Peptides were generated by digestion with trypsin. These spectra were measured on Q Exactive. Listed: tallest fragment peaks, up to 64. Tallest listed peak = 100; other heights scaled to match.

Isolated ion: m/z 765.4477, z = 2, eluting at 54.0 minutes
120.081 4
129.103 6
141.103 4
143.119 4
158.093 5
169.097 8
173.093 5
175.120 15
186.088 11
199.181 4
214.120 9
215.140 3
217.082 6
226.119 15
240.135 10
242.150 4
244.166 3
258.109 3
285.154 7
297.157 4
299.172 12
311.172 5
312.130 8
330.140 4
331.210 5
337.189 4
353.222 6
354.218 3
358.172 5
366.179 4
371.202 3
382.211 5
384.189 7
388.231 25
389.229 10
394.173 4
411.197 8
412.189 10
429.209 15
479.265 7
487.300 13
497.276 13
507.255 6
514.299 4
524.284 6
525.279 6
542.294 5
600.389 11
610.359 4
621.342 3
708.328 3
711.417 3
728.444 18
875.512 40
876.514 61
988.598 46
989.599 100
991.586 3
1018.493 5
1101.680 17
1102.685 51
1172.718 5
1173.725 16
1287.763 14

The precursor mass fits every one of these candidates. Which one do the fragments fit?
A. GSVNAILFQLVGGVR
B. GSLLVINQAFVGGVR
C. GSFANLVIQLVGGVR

GSVNAILFQLVGGVR, labeled A.

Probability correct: 0.99
Peak identities: 120.081 is Imm-F, 158.093 is y1-NH3, 175.120 is y1, 214.120 is internal-VGG, 226.119 is b3-H2O, 285.154 is internal-VNA, 299.172 is internal-NAI, 331.210 is y3, 358.172 is b4, 371.202 is y4-NH3, 388.231 is y4, 411.197 is b5-H2O, 429.209 is b5, 487.300 is y5, 514.299 is a6, 524.284 is b6-H2O, 542.294 is b6, 600.389 is y6, 711.417 is y7-NH3, 728.444 is y7, 875.512 is y8, 988.598 is y9, 1101.680 is y10, 1172.718 is y11